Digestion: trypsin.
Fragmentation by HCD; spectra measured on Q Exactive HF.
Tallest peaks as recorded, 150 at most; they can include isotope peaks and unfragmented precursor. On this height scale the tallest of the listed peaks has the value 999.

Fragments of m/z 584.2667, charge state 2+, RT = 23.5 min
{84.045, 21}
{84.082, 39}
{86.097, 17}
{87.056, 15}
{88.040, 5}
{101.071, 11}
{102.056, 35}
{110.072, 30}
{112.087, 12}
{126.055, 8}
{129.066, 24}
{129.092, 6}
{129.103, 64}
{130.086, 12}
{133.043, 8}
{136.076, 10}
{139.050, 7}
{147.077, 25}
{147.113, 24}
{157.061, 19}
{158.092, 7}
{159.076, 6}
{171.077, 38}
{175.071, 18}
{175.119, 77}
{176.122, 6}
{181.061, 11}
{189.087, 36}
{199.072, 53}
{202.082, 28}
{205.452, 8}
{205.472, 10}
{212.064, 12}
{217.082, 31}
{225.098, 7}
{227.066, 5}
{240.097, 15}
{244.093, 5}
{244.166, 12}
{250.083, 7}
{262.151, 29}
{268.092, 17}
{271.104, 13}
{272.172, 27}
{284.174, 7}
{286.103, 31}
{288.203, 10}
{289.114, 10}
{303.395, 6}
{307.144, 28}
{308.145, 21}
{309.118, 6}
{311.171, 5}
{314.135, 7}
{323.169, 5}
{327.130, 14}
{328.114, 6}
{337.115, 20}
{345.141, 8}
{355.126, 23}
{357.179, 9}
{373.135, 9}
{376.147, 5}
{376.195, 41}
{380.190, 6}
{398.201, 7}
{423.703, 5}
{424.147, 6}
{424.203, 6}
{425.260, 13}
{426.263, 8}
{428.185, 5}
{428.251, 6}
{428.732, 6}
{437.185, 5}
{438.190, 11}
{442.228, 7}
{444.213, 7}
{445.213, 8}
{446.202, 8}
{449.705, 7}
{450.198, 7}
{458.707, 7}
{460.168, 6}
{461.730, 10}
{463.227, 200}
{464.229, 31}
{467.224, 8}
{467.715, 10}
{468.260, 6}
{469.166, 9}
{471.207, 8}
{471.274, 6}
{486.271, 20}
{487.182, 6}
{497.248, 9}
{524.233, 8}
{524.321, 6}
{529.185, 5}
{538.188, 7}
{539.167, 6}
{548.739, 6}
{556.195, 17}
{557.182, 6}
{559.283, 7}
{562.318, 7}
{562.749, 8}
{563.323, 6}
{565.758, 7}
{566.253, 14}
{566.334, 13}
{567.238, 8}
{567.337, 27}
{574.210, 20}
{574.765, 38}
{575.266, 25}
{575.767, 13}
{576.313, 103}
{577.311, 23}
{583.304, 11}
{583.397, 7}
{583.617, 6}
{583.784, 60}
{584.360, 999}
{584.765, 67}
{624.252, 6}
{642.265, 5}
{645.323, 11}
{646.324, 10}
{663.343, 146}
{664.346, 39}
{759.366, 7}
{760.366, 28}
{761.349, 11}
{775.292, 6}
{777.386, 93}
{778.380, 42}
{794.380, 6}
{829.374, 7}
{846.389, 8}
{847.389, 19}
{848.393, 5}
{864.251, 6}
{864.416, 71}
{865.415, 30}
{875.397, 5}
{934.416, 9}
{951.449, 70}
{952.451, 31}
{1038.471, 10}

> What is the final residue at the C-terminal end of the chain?
Arginine, i.e. R.

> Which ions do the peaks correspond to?
175.119: y1+ +R, 262.151: y2+ +S, 376.195: y3+ +N, 463.227: y4+ +S, 576.313: y5+ +L, 663.343: y6+ +S, 777.386: y7+ +N, 864.416: y8+ +S, 951.449: y9+ +S, 217.082: b2+ +ES, 158.092: y1-NH3+, 445.213: y4-H2O+, 446.202: y4-NH3+, 559.283: y5-NH3+, 323.169: y6-H2O++, 760.366: y7-NH3+, 380.190: y7-H2O++, 847.389: y8-NH3+, 423.703: y8-H2O++, 424.203: y8-NH3++, 934.416: y9-NH3+, 467.224: y9-H2O++, 467.715: y9-NH3++, 199.072: b2-H2O+, 286.103: b3-H2O+, 373.135: b4-H2O+, 487.182: b5-H2O+, 574.210: b6-H2O+, 102.056: a1+, 189.087: a2+, 147.077: SS-CO internal, 157.061: SS-H2O internal, 175.071: SS internal, 202.082: SN internal, 271.104: SSN-H2O internal, 289.114: SSN internal, 376.147: SSSN internal, 84.045: imm(E-H2O), 86.097: imm(L/I), 87.056: imm(N), 112.087: imm(R-NH3), 176.122: y1+ 13C, 464.229: y4+ 13C, 577.311: y5+ 13C, 664.346: y6+ 13C, 848.393: y8-NH3+ 13C, 865.415: y8+ 13C, 952.451: y9+ 13C

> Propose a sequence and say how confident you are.
ESSSNSLSNSR
Conf.: 0.99

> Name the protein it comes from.
Putative RNA-binding protein 15B (RBM15B, Q8NDT2), residues 647 to 657.

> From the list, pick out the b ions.
b2.